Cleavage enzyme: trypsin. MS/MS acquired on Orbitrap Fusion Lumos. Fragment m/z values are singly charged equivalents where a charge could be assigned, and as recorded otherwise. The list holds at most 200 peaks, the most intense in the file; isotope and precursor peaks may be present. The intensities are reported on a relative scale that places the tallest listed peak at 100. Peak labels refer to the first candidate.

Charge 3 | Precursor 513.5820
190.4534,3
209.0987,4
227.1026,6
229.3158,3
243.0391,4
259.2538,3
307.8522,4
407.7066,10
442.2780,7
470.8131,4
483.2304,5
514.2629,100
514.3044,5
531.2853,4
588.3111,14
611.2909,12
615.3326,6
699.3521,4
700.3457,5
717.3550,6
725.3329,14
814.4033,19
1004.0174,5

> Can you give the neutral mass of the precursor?
Neutral mass = 3 × (m/z − 1.00728) = 1537.724 Da.

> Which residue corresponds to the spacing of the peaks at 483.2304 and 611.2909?
The two peaks differ by 128.0605; this matches glutamine (Q), residue mass 128.0586.

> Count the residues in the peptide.
Length: 13 residues.

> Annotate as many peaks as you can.
227.1026: int PE | 407.7066: y7²⁺ | 483.2304: b4 | 531.2853: y4 | 588.3111: y5 | 611.2909: b5 | 717.3550: y6 | 725.3329: b6 | 814.4033: y7

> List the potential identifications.
- RPDNQNPEGENLR: very strong

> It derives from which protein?
E3 ubiquitin-protein ligase complex SLX5-SLX8 subunit SLX8 (SLX8, P40072), residues 4 to 16.

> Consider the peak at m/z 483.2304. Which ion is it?
The ion b4 accounts for m/z 483.2304: the first 4 residues (RPDN), charge 1+.

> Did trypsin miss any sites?
No missed cleavages.